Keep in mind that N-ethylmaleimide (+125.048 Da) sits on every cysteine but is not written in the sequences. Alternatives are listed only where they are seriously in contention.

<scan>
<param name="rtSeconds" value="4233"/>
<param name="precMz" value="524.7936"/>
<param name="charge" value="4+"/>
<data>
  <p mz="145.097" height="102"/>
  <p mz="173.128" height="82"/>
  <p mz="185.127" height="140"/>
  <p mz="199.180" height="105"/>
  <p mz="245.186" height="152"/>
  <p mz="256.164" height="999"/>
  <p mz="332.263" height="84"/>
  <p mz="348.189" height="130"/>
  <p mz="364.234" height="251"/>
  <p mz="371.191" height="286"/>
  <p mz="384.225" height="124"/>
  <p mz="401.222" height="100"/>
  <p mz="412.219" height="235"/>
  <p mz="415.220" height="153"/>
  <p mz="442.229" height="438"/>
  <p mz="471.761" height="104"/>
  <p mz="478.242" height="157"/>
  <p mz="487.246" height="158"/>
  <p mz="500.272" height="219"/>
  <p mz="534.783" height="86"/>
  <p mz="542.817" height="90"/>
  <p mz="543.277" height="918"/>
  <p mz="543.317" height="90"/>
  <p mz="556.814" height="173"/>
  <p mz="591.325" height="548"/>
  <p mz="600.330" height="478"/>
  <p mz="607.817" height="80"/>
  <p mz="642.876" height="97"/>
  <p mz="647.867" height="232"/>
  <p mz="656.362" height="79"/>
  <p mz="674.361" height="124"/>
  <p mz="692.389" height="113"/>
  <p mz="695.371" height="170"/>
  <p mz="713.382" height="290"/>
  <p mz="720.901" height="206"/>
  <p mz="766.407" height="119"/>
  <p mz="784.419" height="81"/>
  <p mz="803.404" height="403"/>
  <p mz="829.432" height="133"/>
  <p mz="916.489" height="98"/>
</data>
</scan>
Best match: ILHVDNHIGISIAGLTADAR[Label:13C(6)15N(4)]
Posterior probability: 99%
Mods: a heavy SILAC label on R20
Molecular formula: C85[13C]6H152N24[15N]4O28
Error: +1.9 ppm
Cleavages seen: 14 of 19
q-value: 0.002
Precursor neutral mass: 2095.145 Da
Residues the ladder does not order: I1-H3, V4-H7
Peak identities: 256.164 y2+ | 543.277 y5+ | 591.325 b11-H2O++ | 600.330 b11++ | 442.229 y4+ | 713.382 y7+ | 371.191 y3+ | 364.234 b3+ | 647.867 b12-H2O++ | 500.272 b9++ | 720.901 b14++ | 556.814 b10++ | 695.371 y7-H2O+ | 415.220 b7++ | 185.127 y1+ | 829.432 b7+ | 348.189 y7-H2O++ | 674.361 b6-H2O+ | 766.407 y8-H2O+ | 692.389 b13++ | 199.180 a2+ | 471.761 b8++ | 784.419 y8+ | 656.362 y6+

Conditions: Proteins were cut into peptides with trypsin. Fragmentation was carried out by HCD, with Q Exactive HF as the instrument.